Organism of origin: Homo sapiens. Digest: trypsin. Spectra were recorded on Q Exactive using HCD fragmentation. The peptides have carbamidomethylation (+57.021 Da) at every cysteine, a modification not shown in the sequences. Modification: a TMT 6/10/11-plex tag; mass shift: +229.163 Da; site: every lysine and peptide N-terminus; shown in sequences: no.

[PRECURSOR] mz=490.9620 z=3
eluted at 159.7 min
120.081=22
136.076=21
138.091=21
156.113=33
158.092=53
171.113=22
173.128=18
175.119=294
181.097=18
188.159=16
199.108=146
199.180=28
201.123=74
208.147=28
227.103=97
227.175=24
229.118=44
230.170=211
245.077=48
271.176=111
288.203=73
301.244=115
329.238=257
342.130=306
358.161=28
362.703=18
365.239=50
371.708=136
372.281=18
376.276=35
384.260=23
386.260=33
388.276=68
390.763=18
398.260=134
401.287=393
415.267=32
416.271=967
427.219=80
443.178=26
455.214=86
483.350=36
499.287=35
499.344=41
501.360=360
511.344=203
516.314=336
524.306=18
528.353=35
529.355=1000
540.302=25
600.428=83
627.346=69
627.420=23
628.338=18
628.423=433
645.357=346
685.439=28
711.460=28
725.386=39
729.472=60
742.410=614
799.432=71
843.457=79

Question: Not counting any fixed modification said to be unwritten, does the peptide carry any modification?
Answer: No, nothing to report.

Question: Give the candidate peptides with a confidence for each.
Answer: VSIVTPEDILR, 0.99

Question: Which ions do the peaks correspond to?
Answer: 175.119 (y1); 288.203 (y2); 401.287 (y3); 516.314 (y4); 645.357 (y5); 742.410 (y6); 371.708 (y6^2); 843.457 (y7); 329.238 (b1); 416.271 (b2); 529.355 (b3); 628.423 (b4); 729.472 (b5); 158.092 (y1-NH3); 271.176 (y2-NH3); 384.260 (y3-NH3); 499.287 (y4-NH3); 627.346 (y5-H2O); 725.386 (y6-NH3); 362.703 (y6-H2O^2); 398.260 (b2-H2O); 511.344 (b3-H2O); 711.460 (b5-H2O); 301.244 (a1); 388.276 (a2); 501.360 (a3); 600.428 (a4); 171.113 (int. TP-CO); 173.128 (int. SI-CO); 181.097 (int. TP-H2O); 199.108 (int. TP); 199.180 (int. IL-CO); 201.123 (int. SI); 227.103 (int. PE); 227.175 (int. IL); 229.118 (int. DI); 245.077 (int. ED); 342.130 (int. PED); 358.161 (int. EDI); 427.219 (int. VTPE); 443.178 (int. TPED); 455.214 (int. PEDI); 230.170 (intact tag)

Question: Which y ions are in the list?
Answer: y1, y2, y3, y4, y5, y6 and y7.

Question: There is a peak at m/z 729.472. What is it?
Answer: Identity of m/z 729.472: b5 - the first 5 residues (VSIVT), charge 1+.

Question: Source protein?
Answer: Ubiquitin carboxyl-terminal hydrolase 14 (USP14, P54578), residues 455 to 465.